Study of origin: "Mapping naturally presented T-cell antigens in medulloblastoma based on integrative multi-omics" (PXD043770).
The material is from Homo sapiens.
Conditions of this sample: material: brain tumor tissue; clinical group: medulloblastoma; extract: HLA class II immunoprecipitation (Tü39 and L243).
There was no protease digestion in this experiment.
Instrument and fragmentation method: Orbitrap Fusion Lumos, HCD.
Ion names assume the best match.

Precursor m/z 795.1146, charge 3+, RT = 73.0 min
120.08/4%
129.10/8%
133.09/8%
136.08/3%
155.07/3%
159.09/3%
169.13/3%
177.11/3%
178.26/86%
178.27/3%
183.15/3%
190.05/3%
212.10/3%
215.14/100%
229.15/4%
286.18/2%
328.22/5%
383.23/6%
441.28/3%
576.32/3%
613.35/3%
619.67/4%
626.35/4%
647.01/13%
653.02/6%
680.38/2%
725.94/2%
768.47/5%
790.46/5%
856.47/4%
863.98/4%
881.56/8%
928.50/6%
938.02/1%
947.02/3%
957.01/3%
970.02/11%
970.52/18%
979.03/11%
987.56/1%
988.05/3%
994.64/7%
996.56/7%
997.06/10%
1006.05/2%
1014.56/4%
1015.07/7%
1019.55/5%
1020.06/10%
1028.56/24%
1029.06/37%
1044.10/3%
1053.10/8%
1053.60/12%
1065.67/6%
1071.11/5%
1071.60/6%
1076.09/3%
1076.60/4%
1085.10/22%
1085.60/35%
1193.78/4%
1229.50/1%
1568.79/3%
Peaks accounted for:
m/z 215.14: y_2 +PV
m/z 328.22: y_3 +I
m/z 768.47: b_7
m/z 881.56: b_8 +I
m/z 441.28: b_8²⁺
m/z 994.64: b_9 +L
m/z 1065.67: b_10 +A
m/z 1193.78: b_11 +K
m/z 725.94: b_14²⁺ +GAE
m/z 790.46: b_15²⁺ +E
m/z 863.98: b_16²⁺ +M(ox)
m/z 928.50: b_17²⁺ +E
m/z 979.03: b_18²⁺ +T
m/z 1028.56: b_19²⁺ +V
m/z 1085.10: b_20²⁺ +I
m/z 970.02: b_18-H2O²⁺
m/z 1019.55: b_19-H2O²⁺
m/z 1076.09: b_20-H2O²⁺
m/z 1076.60: b_20-NH3²⁺
m/z 970.52: b_18-H2O²⁺ iso1
m/z 1020.06: b_19-H2O²⁺ iso1
m/z 1029.06: b_19²⁺ iso1
m/z 1085.60: b_20²⁺ iso1
Candidate: (ac)-ASKRALVILAKGAEEM(ox)ETVIPV
Conf.: highly likely, 90%
Alternatives: ASK(ac)RALVILAKGAEEM(ox)ETVIPV [less likely, 10%]
Elemental formula: C105H183N27O33S | Monoisotopic mass: 2382.3192 Da | Error: +1.1 ppm | Cleavages seen: 12 of 21 | Measured neutral mass: 2382.322 Da